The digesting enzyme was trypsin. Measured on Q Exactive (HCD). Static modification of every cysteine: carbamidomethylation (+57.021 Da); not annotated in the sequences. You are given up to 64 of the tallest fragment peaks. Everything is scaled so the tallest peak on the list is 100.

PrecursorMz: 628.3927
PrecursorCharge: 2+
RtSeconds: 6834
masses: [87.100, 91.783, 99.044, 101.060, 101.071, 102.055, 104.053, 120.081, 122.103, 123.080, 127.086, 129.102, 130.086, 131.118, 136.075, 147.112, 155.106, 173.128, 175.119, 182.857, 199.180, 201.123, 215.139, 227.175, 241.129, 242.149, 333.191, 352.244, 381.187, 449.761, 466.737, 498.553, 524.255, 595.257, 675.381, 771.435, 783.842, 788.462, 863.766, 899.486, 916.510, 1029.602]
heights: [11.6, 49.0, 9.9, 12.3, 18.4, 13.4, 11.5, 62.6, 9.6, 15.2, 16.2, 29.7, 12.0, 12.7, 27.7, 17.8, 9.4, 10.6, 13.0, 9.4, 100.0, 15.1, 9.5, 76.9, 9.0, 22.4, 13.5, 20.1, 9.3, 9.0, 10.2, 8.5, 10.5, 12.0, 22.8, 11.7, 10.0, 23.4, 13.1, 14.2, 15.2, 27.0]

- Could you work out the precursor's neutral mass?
  Take the m/z, subtract 1.00728, multiply what remains by 2, and you get 1254.771 Da.

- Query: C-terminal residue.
  Lysine, symbol K.

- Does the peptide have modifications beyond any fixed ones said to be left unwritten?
  None to report.

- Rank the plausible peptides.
  * LLLQLLTQWK | confident

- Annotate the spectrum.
  199.18 a2, 227.18 b2, 129.10 y1-H2O, 1029.60 y8, 788.46 y6, 675.38 y5, 242.15 internal LQ, 101.07 immonium Q, 147.11 y1, 916.51 y7, 899.49 y7-NH3, 333.19 y2, 130.09 y1-NH3, 771.44 y6-NH3, 215.14 internal LT, 449.76 y7-H2O²⁺

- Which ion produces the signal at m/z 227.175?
  m/z 227.175 corresponds to b2, i.e. the first 2 residues (LL), charge 1+.

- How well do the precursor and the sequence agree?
  +0.7 ppm, based on a calculated m/z of 628.3923.

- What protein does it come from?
  Protein furry homolog (Fry, E9Q8I9), residues 688 to 697.